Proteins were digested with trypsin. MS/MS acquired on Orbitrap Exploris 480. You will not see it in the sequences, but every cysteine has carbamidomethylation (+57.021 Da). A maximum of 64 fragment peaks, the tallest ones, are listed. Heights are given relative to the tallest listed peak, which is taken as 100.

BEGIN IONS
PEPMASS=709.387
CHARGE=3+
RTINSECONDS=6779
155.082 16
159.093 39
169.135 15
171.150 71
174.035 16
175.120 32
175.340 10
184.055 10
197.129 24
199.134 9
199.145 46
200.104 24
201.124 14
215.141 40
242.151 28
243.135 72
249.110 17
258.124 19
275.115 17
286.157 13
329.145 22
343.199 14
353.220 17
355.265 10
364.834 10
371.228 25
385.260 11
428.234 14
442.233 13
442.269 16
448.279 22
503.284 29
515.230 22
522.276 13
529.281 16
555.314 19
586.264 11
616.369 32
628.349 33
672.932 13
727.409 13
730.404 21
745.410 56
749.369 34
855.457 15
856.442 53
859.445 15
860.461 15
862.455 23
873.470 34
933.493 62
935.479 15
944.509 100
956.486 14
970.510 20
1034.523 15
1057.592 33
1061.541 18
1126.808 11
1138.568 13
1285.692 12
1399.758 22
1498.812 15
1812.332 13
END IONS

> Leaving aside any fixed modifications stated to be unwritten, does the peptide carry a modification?
No, nothing to report.

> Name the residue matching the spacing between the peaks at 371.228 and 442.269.
The step is 71.041; alanine (A) has residue mass 71.037 and matches it.

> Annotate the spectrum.
- 503.284: y4
- 616.369: y5 +L
- 745.410: y6 +E
- 873.470: y7 +Q
- 944.509: y8 +A
- 1057.592: y9 +L
- 1285.692: y11 +DL
- 1399.758: y12 +N
- 1498.812: y13 +V
- 199.145: b2 +VV
- 371.228: b4 +TA
- 442.269: b5 +A
- 628.349: b6 +W
- 727.409: b7 +V
- 956.486: b9 +ND
- 855.457: y7-H2O
- 856.442: y7-NH3
- 428.234: y7-H2O(2+)
- 353.220: b4-H2O
- 171.150: a2
- 200.104: internal AQ
- 201.124: internal VT
- 215.141: internal EL-CO
- 242.151: internal QL
- 243.135: internal EL
- 258.124: internal AW
- 286.157: internal WV
- 329.145: internal VND
- 343.199: internal VTAA
- 442.233: internal VNDL
- 515.230: internal WVND
- 159.093: immonium W

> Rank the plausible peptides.
VVTAAWVNDLLAQELDQLK 99%

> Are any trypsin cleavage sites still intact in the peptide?
There are none.

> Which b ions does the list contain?
b2, b4, b5, b6, b7 and b9.